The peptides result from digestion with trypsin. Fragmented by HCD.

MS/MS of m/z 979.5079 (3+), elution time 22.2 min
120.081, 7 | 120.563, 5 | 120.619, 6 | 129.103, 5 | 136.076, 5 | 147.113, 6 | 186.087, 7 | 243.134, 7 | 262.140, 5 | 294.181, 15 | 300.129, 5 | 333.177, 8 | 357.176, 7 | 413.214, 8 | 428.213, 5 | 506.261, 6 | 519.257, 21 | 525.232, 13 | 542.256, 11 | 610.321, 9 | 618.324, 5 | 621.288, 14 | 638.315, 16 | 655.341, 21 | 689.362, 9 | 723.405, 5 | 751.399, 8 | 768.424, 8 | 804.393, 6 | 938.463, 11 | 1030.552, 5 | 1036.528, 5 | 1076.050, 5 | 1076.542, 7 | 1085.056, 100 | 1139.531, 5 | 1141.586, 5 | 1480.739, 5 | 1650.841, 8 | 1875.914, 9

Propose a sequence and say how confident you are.
IENANLIPPVPDDKFQDLLDAVWADK (99%)

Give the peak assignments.
1085.056: y19++, 655.341: b6+, 519.257: y4+, 638.315: b6-NH3+, 294.181: PPV internal, 621.288: PPVPDD internal, 525.232: b5-NH3+, 938.463: y16++, 542.256: b5+, 1875.914: y16+, 689.362: y6+, 751.399: b7-NH3+, 333.177: y3+, 413.214: NANL internal, 768.424: b7+, 120.081: imm. F, 357.176: b3+, 1076.542: y19-NH3++, 186.087: NA internal, 243.134: b2+, 147.113: y1+, 804.393: y7+, 506.261: PPVPD internal, 262.140: y2+, 1030.552: y9+, 618.324: y5+, 1141.586: y20++, 1036.528: y18++, 1076.050: y19-H2O++, 129.103: y1-H2O+, 428.213: b4+, 300.129: NAN internal

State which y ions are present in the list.
y1, y2, y3, y4, y5, y6, y7, y9, y16, y18, y19 and y20.